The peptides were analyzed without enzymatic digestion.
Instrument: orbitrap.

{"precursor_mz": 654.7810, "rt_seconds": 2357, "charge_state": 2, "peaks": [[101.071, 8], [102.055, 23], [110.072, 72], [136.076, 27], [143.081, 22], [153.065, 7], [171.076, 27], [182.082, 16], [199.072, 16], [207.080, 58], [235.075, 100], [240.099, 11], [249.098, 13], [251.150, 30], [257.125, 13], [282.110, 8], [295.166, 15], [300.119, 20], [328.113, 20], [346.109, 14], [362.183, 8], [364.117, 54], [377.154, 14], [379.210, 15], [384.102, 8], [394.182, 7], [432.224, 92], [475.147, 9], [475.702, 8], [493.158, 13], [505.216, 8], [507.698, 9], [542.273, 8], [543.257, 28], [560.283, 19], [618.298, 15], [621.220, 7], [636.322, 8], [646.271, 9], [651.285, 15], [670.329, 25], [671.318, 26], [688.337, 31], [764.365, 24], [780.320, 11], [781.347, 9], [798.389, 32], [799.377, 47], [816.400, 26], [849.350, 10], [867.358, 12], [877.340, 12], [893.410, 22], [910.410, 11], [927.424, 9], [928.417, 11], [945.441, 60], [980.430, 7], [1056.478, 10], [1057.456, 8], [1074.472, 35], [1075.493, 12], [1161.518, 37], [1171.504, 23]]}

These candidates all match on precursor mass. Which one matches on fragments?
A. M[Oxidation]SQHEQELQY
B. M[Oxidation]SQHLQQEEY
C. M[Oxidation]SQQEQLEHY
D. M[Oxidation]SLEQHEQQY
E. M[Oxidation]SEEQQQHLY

E, M[Oxidation]SEEQQQHLY. Tally of matched b and y ions: 4 for A, 4 for B, 4 for C, 4 for D and 15 for E.

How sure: 99%
Assignments: 235.075 [b2], 432.224 [y3], 110.072 [imm H], 945.441 [y7], 207.080 [a2], 364.117 [b3], 799.377 [y6-NH3], 1161.518 [y9], 1074.472 [y8], 688.337 [y5], 251.150 [HL internal], 543.257 [y4-NH3], 171.076 [b2-CH4SO], 136.076 [imm Y], 816.400 [y6], 671.318 [y5-NH3], 102.055 [imm E], 300.119 [b3-CH4SO], 560.283 [y4], 182.082 [y1], 379.210 [QHL internal], 295.166 [y2], 346.109 [b3-H2O], 493.158 [b4], 257.125 [QQ internal], 877.340 [b7], 928.417 [y7-NH3], 1056.478 [y8-H2O], 507.698 [b8 2+], 927.424 [y7-H2O], 646.271 [precursor-NH3 2+], 475.147 [b4-H2O], 1057.456 [y8-NH3], 542.273 [y4-H2O], 101.071 [imm Q], 394.182 [QQH internal], 621.220 [b5]